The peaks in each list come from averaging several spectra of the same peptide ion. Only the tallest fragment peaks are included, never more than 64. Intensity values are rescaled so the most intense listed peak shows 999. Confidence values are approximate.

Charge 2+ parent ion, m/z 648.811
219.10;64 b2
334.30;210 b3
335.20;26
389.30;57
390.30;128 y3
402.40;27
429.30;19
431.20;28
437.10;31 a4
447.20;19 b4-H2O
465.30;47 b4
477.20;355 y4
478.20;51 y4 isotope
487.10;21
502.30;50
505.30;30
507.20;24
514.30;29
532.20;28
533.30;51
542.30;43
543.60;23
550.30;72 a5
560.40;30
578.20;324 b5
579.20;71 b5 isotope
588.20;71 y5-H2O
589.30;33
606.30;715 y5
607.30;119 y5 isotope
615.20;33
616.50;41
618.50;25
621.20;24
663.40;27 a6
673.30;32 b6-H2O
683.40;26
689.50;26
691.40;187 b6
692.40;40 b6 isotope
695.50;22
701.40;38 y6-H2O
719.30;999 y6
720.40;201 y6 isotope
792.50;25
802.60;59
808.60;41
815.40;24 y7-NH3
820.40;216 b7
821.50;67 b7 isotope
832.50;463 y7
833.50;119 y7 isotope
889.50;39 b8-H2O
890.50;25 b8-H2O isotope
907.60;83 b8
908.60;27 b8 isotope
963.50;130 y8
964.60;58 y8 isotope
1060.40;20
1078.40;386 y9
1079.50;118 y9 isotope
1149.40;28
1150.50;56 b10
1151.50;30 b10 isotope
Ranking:
- FADMLLESNEK (very strong)
Mods: none | Calculated monoisotopic mass: 1295.6068 Da | Cleavages seen: 8 of 10 | Species: Schizosaccharomyces pombe

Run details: Material from Schizosaccharomyces pombe was analysed. Precursor fragmentation: CID. MS2 resolution: low (0.5 m/z tolerance).